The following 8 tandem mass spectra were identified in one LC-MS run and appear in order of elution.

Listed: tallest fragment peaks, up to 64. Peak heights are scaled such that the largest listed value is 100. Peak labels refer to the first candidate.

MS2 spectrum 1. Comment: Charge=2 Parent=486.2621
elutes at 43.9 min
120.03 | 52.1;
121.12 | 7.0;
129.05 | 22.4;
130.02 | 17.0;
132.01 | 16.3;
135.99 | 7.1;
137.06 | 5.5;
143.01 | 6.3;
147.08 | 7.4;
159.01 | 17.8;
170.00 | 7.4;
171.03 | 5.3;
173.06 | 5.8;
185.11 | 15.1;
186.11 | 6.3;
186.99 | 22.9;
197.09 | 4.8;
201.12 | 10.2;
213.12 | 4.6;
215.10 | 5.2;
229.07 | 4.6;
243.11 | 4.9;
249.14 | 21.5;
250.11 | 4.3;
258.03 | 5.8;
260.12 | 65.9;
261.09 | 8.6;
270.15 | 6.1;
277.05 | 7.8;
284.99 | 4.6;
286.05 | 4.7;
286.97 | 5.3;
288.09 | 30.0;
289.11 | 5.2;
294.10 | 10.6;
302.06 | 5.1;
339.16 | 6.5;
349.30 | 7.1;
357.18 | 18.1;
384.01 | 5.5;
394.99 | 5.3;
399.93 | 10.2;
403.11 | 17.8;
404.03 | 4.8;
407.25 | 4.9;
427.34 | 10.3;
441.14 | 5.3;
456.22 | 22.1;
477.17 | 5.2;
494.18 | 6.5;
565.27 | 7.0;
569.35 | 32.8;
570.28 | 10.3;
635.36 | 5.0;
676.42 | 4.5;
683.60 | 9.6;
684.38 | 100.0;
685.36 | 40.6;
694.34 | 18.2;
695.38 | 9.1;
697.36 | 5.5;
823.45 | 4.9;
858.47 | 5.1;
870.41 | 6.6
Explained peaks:
159.01 immonium W
185.11 y1
260.12 a2
270.15 b2-H2O
288.09 b2
339.16 y3-H2O
357.18 y3
403.11 b3
404.03 b3 isotope
456.22 y4
569.35 y5
570.28 y5 isotope
684.38 y6
685.36 y6 isotope
870.41 y7
What it could be:
  TWDLVTAR(+10) (confidence 0.99)

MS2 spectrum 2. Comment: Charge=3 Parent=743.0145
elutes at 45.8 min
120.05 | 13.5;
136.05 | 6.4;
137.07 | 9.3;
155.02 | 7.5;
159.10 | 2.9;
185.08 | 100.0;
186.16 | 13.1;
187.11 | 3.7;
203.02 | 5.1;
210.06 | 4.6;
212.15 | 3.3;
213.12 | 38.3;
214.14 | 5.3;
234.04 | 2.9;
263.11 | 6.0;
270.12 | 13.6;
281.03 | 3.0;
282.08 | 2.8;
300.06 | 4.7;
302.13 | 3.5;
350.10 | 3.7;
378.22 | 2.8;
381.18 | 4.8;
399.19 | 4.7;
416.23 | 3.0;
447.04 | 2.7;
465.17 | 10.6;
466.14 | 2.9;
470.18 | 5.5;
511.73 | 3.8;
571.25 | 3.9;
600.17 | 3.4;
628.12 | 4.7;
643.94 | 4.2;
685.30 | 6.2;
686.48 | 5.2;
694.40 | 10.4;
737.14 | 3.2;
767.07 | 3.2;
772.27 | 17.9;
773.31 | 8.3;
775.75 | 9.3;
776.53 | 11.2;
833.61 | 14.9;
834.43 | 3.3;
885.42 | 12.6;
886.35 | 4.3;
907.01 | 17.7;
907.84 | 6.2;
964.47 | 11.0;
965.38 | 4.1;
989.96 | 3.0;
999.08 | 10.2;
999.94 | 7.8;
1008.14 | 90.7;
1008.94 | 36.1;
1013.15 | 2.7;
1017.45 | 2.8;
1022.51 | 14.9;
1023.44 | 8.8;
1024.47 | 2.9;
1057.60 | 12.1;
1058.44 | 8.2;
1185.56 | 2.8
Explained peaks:
120.05 immonium F
136.05 immonium Y
137.07 y1-H2O
155.02 y1
185.08 a2
213.12 b2
270.12 y2
300.06 b3
381.18 y3-H2O
399.19 y3
470.18 y4
511.73 y9++
571.25 y5
643.94 y11++
685.30 y6
694.40 y12++
772.27 y7
773.31 y7 isotope
775.75 y13++
833.61 y14++
885.42 y8
886.35 y8 isotope
907.01 y15++
964.47 y16++
999.08 y17-H2O++
1008.14 y17++
1022.51 y9
1023.44 y9 isotope
1057.60 y18++
1185.56 y10
What it could be:
  IVSDFDYTTYHISNTAEDK(+8) (confidence 0.99)

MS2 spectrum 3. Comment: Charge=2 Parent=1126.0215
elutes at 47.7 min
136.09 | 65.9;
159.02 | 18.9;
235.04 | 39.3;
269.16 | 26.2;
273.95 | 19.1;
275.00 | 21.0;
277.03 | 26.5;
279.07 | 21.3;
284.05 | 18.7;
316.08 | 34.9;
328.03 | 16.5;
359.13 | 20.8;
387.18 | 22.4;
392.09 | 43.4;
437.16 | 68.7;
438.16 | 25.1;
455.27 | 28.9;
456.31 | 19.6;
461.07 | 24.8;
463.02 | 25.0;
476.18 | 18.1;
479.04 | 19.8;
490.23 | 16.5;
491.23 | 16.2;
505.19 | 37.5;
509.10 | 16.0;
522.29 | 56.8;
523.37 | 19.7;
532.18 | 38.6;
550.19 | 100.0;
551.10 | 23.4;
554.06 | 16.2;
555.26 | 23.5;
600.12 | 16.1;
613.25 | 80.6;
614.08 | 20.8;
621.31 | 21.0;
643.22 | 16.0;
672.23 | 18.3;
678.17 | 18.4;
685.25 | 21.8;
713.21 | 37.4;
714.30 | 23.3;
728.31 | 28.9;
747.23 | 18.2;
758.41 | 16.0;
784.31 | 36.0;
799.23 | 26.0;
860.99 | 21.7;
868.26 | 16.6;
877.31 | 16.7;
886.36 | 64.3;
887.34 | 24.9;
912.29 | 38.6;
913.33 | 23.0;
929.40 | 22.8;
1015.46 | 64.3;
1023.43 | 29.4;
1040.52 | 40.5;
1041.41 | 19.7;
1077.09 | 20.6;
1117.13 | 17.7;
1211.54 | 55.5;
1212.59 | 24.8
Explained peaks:
159.02 immonium W
235.04 b2
269.16 y2
437.16 b4
455.27 y3
532.18 b5-H2O
550.19 b5
551.10 b5 isotope
613.25 y5
614.08 y5 isotope
685.25 a6
713.21 b6
728.31 y6
784.31 b7
799.23 y7
886.36 y8
887.34 y8 isotope
912.29 b8
913.33 b8 isotope
1015.46 y9
1023.43 b9-NH3
1040.52 b9
1041.41 b9 isotope
1117.13 precursor-H2O++
1211.54 y11
1212.59 y11 isotope
What it could be:
  YASDLYAQQPVESADGTWNK(+8) (confidence 0.99)

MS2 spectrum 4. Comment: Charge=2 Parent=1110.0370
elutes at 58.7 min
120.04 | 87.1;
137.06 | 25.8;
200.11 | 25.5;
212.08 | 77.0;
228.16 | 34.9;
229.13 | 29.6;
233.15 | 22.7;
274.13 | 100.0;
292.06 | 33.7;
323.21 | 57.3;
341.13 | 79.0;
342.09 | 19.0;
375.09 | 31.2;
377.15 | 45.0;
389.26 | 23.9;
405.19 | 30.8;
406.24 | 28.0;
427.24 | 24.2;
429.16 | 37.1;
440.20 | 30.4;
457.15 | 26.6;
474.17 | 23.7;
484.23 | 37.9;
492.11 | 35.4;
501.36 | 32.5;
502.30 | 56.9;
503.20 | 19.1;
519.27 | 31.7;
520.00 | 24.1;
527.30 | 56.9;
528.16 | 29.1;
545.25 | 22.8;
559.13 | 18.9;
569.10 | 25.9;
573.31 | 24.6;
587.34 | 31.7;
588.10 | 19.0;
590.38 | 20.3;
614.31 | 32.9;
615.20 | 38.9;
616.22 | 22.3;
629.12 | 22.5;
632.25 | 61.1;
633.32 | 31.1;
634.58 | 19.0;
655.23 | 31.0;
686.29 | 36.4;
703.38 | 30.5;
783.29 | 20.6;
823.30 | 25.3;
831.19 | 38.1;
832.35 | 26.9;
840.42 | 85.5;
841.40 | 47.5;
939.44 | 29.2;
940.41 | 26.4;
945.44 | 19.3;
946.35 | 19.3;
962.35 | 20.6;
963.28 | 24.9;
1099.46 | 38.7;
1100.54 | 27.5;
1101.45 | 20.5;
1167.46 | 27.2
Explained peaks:
120.04 immonium F
137.06 y1-H2O
212.08 y2
274.13 b3-H2O
292.06 b3
341.13 y3
377.15 a4
405.19 b4
440.20 y4
519.27 b5
527.30 y5
614.31 b6-H2O
632.25 b6
633.32 b6 isotope
655.23 y6
686.29 b7-NH3
703.38 b7
783.29 y7
823.30 y8-NH3
840.42 y8
841.40 y8 isotope
939.44 y9
945.44 b9-NH3
962.35 b9
1099.46 y10
1100.54 y10 isotope
What it could be:
  GSFINIAQMSAC(cam)VGQQSVEGK(+8) (confidence 0.99)

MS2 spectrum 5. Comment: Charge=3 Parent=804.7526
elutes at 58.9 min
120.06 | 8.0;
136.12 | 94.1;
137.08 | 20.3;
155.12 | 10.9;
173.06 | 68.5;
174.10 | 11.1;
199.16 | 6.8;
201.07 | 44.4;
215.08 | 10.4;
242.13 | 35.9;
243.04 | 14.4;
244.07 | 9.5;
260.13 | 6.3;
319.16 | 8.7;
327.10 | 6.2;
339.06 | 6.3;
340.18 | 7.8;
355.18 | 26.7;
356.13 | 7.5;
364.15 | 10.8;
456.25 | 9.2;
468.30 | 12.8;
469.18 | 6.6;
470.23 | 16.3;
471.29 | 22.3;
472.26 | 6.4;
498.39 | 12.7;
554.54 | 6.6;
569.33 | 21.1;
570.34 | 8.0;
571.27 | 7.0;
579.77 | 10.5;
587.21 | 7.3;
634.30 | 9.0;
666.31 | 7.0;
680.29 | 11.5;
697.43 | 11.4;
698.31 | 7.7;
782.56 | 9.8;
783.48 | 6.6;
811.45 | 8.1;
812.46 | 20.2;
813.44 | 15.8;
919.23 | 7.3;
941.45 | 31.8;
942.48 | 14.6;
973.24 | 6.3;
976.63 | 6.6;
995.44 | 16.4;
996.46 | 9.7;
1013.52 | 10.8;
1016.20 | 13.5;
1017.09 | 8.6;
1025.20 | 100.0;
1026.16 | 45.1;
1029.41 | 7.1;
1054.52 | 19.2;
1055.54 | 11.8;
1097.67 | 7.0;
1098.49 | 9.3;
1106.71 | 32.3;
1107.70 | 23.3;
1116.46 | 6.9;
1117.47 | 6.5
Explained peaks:
136.12 immonium Y
155.12 y1
173.06 a2
201.07 b2
242.13 y2
355.18 y3
356.13 y3 isotope
364.15 b3
468.30 y4
471.29 y8++
569.33 y5
570.34 y5 isotope
680.29 b11++ or y6-NH3
697.43 y6
812.46 y7
919.23 y15++
941.45 y8
942.48 y8 isotope
976.63 y16++
1016.20 y17-H2O++
1025.20 y17++
1054.52 y9
1055.54 y9 isotope
1097.67 y18-H2O++
1098.49 b9-H2O
1106.71 y18++
1116.46 b9
What it could be:
  SLYPDR(+10)WTSLELEDQTIISK(+8) (confidence 0.99)

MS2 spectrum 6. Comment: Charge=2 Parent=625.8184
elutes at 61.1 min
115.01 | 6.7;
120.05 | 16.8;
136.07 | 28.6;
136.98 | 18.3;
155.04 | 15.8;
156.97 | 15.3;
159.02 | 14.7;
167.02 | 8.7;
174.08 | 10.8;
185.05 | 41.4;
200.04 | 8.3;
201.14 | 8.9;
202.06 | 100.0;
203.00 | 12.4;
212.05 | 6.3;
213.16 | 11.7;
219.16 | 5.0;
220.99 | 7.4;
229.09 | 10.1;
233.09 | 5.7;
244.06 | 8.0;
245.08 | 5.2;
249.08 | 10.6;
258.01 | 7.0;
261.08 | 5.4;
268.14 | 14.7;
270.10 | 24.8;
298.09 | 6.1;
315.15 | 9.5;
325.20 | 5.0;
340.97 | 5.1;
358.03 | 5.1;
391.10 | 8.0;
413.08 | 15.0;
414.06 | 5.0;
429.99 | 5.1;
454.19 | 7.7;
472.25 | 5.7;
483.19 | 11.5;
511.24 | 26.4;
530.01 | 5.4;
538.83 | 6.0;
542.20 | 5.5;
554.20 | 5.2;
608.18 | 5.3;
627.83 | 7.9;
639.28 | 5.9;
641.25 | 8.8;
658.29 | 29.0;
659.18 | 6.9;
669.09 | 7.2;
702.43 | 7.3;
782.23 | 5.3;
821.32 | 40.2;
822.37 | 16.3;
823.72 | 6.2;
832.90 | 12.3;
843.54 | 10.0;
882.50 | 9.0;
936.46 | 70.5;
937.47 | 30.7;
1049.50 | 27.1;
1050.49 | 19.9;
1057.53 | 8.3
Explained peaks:
120.05 immonium F
136.07 immonium Y
155.04 y1
159.02 immonium W
174.08 a2
185.05 b2-NH3
202.06 b2
268.14 y2
298.09 b3-NH3
315.15 b3
413.08 b4-NH3
414.06 b4-NH3 isotope
429.99 b4
454.19 y3
511.24 y4
641.25 y5-NH3
658.29 y5
659.18 y5 isotope
821.32 y6
822.37 y6 isotope
936.46 y7
937.47 y7 isotope
1049.50 y8
1050.49 y8 isotope
What it could be:
  SNIDYFGWIK(+8) (confidence 0.99)

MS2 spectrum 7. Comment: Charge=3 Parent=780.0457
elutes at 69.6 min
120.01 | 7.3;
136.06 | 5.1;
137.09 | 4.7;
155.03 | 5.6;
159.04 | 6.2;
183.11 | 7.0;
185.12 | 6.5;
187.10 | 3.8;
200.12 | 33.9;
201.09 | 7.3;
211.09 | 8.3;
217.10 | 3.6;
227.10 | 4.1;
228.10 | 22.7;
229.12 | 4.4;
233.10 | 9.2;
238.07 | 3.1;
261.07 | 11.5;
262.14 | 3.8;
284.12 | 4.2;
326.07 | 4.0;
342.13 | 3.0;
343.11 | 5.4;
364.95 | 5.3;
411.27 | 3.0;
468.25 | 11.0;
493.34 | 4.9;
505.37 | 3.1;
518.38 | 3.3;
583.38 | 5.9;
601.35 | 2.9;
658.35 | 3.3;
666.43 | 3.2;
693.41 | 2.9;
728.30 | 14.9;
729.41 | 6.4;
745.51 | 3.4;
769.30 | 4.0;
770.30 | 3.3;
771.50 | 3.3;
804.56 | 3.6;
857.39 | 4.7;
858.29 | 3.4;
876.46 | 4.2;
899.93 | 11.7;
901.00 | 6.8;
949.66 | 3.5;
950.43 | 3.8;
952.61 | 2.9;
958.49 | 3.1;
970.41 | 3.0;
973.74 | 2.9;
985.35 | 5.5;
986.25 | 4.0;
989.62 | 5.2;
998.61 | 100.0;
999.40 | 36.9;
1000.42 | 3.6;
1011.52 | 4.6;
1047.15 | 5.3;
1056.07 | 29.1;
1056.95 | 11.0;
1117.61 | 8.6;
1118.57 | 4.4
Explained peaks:
120.01 immonium F
159.04 immonium W
185.12 y1
200.12 a2
211.09 b2-NH3
228.10 b2
284.12 y2
326.07 b3-NH3
343.11 b3
468.25 y4
583.38 y5
769.30 y6
876.46 y14++
998.61 y16++
1011.52 y8
1056.07 y17++
What it could be:
  NLDPFNER(+10)TDDELWDALVR(+10) (confidence 0.99)

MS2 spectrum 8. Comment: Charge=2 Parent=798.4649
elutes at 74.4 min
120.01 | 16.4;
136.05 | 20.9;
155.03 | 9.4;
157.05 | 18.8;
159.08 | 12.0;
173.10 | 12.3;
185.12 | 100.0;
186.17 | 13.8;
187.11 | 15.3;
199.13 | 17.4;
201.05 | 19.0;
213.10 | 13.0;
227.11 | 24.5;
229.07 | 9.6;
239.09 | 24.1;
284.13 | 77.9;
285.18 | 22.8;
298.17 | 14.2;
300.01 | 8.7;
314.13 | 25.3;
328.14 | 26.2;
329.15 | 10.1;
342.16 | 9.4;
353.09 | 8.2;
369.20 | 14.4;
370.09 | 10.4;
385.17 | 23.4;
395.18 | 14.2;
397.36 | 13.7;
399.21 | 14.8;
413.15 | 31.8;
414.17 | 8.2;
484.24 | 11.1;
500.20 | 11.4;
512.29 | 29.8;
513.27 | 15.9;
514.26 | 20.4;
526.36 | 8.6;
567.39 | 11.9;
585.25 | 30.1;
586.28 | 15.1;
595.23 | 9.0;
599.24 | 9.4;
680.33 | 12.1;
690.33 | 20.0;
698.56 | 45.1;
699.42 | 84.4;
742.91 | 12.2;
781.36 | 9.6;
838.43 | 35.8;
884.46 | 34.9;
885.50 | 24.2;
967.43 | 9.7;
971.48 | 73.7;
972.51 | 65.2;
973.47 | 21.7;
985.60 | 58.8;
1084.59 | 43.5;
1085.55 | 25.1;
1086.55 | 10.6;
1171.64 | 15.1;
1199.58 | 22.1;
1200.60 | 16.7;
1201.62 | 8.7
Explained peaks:
157.05 a2
185.12 y1 or b2
284.13 b3
298.17 y2
369.20 a4
385.17 y3
397.36 b4
399.21 y7++
484.24 a5
512.29 b5
514.26 y4
585.25 y5
586.28 y5 isotope
680.33 y6-H2O
698.56 y6
781.36 b8-H2O
884.46 y8
885.50 y8 isotope
971.48 y9
1084.59 y10
1085.55 y10 isotope
1199.58 y11
1200.60 y11 isotope
What it could be:
  LAVIDISSVLAESIR(+10) (confidence 0.99)

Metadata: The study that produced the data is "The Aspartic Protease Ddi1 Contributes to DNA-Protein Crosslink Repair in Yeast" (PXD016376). The sample was prepared from Saccharomyces cerevisiae. The study asks whether the conserved aspartic protease Ddi1 helps repair DNA-protein crosslinks in budding yeast. Chromatin from yeast lacking WSS1 and DDI1, complemented with either wild-type DDI1 or the protease-dead ddi1-D220A and treated with hydroxyurea, was compared by SILAC proteomics. The enzyme used for digestion was trypsin. MS/MS on Orbitrap Fusion, fragmentation by HCD. The fragment scans are low resolution (about ±0.5 m/z).